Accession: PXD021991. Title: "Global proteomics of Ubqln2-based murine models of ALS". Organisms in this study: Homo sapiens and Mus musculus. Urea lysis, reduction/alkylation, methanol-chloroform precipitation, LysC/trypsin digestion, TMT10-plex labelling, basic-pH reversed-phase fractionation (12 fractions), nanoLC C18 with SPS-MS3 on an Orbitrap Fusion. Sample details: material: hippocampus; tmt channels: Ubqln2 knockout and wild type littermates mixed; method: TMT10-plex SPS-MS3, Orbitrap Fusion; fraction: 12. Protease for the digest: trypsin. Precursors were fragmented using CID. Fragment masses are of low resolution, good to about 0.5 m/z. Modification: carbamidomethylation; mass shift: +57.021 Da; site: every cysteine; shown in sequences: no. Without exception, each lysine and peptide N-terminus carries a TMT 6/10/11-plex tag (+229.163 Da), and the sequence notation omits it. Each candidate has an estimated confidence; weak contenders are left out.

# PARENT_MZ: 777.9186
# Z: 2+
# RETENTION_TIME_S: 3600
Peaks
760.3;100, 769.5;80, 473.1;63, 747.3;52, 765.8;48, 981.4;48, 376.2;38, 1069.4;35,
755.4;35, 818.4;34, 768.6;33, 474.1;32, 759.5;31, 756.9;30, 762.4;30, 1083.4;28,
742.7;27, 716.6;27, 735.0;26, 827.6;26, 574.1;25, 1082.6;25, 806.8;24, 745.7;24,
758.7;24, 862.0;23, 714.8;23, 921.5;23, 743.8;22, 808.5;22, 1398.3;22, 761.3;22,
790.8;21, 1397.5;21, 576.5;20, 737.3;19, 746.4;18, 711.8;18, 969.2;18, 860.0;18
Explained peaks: y1 = 376.2 | y2 = 473.1 | y4 = 737.3 | y5 = 808.5 | b4 = 747.3 | b5 = 818.4 | b6 = 981.4 | b7 = 1082.6 | prec-H2O++ = 768.6
Candidate: QEMEAYTPK (probable)
Mods: only the fixed ones
Formula: C63[13C]8H113N13[15N]2O21S
Calculated monoisotopic mass: 1553.8165 Da
Matched intensity: 27%
Precursor neutral mass: 1553.823 Da
Order taken from the database: Q1-E4